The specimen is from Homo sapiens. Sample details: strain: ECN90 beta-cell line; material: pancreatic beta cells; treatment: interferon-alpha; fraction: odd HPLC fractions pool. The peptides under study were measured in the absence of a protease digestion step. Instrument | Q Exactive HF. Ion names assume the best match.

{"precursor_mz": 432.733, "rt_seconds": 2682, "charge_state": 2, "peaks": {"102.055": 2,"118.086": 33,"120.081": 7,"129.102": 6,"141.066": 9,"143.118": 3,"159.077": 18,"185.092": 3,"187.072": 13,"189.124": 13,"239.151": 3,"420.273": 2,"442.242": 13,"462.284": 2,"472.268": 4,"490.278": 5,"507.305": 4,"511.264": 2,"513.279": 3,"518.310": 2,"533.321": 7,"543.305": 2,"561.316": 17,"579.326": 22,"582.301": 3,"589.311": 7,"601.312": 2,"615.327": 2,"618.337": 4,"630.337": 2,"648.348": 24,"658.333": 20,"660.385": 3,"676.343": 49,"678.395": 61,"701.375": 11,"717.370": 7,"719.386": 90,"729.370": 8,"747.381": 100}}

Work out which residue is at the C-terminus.
Valine (V).

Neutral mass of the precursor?
M = (m/z − 1.00728) × 2 = 863.451 Da.

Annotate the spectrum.
y1 +V 118.086 | y2 +A 189.124 | y5 +RFS 579.326 | y6 +V 678.395 | b2 +GE 187.072 | b4 +VR 442.242 | b5 +F 589.311 | b6 +S 676.343 | b7 +A 747.381 | y5-H2O 561.316 | y6-H2O 660.385 | b6-H2O 658.333 | b7-H2O 729.370 | a2 159.077 | a6 648.348 | a7 719.386 | internal-VRFS 490.278 | imm E 102.055 | imm F 120.081

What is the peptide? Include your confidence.
GEVRFSAV
Conf.: high

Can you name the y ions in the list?
y1, y2, y5 and y6.

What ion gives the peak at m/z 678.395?
The annotation at m/z 678.395 is y6, which stands for the last 6 residues (VRFSAV), charge 1+.